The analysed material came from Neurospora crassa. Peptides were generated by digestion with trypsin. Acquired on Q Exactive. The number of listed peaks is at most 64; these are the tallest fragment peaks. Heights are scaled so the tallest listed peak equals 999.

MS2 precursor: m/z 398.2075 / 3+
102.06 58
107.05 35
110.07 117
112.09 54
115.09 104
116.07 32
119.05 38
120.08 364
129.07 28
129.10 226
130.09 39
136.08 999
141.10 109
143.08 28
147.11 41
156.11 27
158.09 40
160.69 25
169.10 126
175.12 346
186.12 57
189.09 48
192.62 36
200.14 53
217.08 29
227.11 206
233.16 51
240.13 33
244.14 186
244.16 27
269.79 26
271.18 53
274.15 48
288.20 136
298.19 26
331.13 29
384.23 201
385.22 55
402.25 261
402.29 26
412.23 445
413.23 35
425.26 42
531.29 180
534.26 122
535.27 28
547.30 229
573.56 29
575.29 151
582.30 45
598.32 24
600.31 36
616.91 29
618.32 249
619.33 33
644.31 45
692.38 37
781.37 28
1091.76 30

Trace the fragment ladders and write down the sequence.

The precursor at m/z 398.2075, charge 3+, has a neutral mass of 1191.601 Da.

y series read C-terminus first; origin at water plus a proton (19.018):
y1 175.12: +156.10 = R
y2 288.20: +113.08 = L/I
y3 402.25: +114.05 = N
y4 531.29: +129.04 = E
y5 618.32: +87.03 = S
y6 781.37: +163.05 = Y
From the last y ion to the intact peptide (MH+): 411.24 = a stretch that the mass alone does not identify

From the N-terminus, the b series, with one proton (1.007) as its origin:
b2 244.14: +243.13 = possibly D + K, or R + S
b4 412.23: +168.09 = possibly A + P
b5 575.29: +163.06 = Y

From these steps alone: {243.13}{168.09}YSENLR. Leu and Ile weigh the same, so both are written L.

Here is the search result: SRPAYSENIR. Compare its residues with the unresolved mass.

Gap 243.13 -> SR (243.133)
Gap 168.09 -> PA (168.090)
Its calculated mass is 1191.600 Da, and the precursor gives 1191.601.

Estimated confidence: high
Assigned peaks:
immonium E: 102.06
immonium R-NH3: 112.09
immonium Y: 136.08
PA-CO internal: 141.10
y1-NH3: 158.09
PA internal: 169.10
y1: 175.12
SE-CO internal: 189.09
SE internal: 217.08
b2-NH3: 227.11
b2: 244.14
y2-NH3: 271.18
y2: 288.20
SEN internal: 331.13
y3-H2O: 384.23
y3-NH3: 385.22
y3: 402.25
b4: 412.23
y4: 531.29
a5: 547.30
b5: 575.29
y5-H2O: 600.31
y5: 618.32
b6-H2O: 644.31
y6: 781.37